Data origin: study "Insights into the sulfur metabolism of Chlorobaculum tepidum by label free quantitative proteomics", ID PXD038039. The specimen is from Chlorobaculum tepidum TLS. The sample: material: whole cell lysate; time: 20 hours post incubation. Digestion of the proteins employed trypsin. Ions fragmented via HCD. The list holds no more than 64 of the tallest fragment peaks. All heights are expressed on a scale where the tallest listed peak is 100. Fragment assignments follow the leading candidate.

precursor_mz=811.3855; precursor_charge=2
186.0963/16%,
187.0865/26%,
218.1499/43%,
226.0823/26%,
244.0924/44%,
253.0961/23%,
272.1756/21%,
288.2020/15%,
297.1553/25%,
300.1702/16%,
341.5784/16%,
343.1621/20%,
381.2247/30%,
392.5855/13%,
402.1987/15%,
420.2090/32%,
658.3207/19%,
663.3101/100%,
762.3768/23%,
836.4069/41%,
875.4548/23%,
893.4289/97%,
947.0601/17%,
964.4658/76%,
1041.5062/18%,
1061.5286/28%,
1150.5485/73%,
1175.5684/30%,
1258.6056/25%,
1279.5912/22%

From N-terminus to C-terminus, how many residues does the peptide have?
Residues: 14.

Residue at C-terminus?
Lysine, i.e. K.

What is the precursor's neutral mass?
1620.756 Da, found by subtracting 1.00728 from the m/z and multiplying the difference by 2.

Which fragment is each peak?
218.15 -> y2, 420.21 -> y4, 663.31 -> y6, 762.38 -> y7, 875.45 -> y8, 1061.53 -> y10, 1175.57 -> y11, 300.17 -> b2, 402.20 -> y4-H2O, 1258.61 -> y12-CH4SO, 272.18 -> a2

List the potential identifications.
IWM[Oxidation]NGELVGWSDAK (firm, 99%)

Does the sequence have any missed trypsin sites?
None.

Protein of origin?
Branched-chain-amino-acid aminotransferase (ilvE, Q8KC21), residues 7 to 20.

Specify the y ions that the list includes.
y2, y4, y6, y7, y8, y10 and y11.

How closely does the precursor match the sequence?
Since the calculated m/z is 811.3876, the error works out to -2.6 ppm.